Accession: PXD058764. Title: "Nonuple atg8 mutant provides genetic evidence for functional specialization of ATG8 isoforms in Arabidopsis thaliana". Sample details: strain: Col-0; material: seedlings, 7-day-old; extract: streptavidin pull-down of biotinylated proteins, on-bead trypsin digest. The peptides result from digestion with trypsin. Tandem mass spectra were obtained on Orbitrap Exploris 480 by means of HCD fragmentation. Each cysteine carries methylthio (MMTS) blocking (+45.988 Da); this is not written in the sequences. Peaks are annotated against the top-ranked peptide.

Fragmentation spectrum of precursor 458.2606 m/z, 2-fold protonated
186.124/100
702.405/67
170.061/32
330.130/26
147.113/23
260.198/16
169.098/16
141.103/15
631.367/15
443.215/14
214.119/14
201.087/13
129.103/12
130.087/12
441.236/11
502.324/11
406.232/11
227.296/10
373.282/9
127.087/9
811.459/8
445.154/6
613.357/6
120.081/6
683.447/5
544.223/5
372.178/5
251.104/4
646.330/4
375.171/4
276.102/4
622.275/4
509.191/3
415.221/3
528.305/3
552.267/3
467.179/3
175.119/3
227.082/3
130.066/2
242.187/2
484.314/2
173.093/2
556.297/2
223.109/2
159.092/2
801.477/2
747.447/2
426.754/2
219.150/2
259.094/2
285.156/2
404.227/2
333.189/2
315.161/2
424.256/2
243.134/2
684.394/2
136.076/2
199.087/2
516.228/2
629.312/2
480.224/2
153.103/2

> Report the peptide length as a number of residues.
8 residues long.

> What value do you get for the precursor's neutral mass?
The expression (m/z − 1.00728) × 2 evaluates to 914.507 Da.

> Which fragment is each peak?
a2 = 186.12, y6 = 702.41, int AEE = 330.13, y1 = 147.11, y2 = 260.20, y5 = 631.37, int AEEL = 443.22, b2 = 214.12, int AE = 201.09, y1-H2O = 129.10, y1-NH3 = 130.09, y4 = 502.32, y3 = 373.28, y5-H2O = 613.36, int EEL = 372.18, y2-H2O = 242.19, y4-H2O = 484.31, int AE-CO = 173.09, y7 = 801.48, int EE = 259.09, b3 = 285.16, int EL = 243.13, y6-H2O = 684.39

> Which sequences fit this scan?
NVAEELLK [secure, 99%]

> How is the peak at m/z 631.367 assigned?
The identity of the m/z 631.367 peak is y5: the last 5 residues (EELLK), charge 1+.

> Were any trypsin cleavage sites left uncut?
No site was missed.

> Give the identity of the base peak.
mz=186.124; ion=a2; description=the first 2 residues (NV), charge 1+, minus CO

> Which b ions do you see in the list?
b2 and b3.